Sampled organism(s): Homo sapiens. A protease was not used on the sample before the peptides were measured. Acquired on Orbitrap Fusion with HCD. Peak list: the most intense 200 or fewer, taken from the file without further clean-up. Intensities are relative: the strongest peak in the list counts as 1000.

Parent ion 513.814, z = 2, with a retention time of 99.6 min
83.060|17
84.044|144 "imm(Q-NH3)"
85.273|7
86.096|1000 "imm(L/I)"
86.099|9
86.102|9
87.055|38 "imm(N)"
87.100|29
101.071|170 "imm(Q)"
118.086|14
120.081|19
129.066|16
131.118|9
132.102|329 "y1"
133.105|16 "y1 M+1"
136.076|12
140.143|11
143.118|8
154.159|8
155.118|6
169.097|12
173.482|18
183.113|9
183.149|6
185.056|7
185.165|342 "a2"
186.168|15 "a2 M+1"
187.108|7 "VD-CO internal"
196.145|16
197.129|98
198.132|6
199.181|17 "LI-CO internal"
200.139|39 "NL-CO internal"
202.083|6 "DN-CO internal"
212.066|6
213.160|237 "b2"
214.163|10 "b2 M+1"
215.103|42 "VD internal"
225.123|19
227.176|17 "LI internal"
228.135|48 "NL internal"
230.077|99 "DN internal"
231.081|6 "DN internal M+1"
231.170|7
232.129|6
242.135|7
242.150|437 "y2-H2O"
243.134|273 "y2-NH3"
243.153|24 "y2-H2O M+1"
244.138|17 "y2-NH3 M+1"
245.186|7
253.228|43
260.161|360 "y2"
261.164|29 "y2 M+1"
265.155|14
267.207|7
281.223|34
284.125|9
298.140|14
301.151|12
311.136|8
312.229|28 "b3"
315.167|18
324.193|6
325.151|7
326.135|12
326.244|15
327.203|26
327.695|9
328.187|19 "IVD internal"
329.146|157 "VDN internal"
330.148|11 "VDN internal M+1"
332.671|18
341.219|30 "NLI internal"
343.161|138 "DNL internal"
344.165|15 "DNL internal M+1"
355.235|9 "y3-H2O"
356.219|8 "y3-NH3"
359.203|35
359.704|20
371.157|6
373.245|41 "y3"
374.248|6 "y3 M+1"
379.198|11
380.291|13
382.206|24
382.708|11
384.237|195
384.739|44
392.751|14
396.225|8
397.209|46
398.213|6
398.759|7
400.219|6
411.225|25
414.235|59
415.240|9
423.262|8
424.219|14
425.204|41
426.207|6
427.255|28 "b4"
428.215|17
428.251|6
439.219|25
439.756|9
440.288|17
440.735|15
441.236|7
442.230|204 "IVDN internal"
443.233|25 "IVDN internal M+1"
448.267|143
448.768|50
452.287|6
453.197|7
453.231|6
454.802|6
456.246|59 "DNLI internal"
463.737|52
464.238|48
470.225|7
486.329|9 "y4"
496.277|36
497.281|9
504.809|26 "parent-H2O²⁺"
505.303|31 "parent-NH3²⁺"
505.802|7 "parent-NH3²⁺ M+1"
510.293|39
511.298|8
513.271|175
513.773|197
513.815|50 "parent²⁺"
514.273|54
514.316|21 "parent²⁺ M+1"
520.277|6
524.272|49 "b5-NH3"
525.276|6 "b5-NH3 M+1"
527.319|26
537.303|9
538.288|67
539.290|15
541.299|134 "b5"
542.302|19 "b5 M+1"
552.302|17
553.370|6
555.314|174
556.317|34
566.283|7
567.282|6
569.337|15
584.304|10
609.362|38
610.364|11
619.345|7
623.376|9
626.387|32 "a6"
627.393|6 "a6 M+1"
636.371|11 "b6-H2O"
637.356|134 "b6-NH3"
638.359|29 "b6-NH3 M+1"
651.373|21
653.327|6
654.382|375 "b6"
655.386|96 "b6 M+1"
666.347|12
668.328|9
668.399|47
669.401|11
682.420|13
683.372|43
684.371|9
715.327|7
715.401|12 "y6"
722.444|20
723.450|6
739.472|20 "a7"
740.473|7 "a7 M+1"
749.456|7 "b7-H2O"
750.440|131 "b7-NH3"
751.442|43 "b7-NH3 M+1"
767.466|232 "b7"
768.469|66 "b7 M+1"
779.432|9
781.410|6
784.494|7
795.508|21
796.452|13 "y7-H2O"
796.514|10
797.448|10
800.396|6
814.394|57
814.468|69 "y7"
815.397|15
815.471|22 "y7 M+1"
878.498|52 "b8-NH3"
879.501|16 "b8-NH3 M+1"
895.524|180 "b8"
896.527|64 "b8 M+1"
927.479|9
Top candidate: VIVDNLIQL
Confidence: confident
PTMs: none
Calculated monoisotopic mass: 1025.6121 Da
Species: Homo sapiens
Precursor neutral mass: 1025.613 Da
Order taken from the database: V1-I2